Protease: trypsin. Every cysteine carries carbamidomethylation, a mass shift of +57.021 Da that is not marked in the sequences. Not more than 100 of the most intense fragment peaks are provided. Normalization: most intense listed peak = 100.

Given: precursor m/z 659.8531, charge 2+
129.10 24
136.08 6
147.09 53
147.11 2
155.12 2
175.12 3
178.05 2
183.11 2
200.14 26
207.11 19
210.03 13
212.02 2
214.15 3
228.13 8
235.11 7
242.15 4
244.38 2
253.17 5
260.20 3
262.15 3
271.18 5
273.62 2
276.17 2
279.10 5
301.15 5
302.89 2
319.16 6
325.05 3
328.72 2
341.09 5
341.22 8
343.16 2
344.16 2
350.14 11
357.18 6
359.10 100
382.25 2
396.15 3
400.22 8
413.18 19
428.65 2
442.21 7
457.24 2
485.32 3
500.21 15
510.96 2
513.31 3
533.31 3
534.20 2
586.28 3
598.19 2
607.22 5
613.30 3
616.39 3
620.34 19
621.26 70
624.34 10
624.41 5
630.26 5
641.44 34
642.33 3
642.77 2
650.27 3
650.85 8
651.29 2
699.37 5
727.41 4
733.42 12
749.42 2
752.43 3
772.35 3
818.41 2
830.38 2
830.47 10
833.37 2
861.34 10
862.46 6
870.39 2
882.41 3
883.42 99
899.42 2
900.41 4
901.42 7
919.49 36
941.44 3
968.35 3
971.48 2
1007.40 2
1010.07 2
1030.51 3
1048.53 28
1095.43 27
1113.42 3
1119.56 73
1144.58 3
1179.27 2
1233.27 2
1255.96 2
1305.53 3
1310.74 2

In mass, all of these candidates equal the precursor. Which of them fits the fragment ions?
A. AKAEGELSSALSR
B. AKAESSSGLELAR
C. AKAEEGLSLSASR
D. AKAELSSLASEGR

Option A, AKAEGELSSALSR. Series b and y, matched ions: 17 for A, 9 for B, 15 for C and 10 for D.

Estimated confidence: very high, 99%
Matched peaks: 175.12 y1; 183.11 b2-NH3; 200.14 b2; 253.17 b3-H2O; 262.15 y2; 271.18 b3; 400.22 b4; 457.24 b5; 533.31 y5; 586.28 b6; 620.34 y6; 624.34 y12^2; 650.85 precursor-H2O^2; 699.37 b7; 733.42 y7; 862.46 y8; 919.49 y9; 1030.51 y10-H2O; 1048.53 y10; 1119.56 y11; 1144.58 b12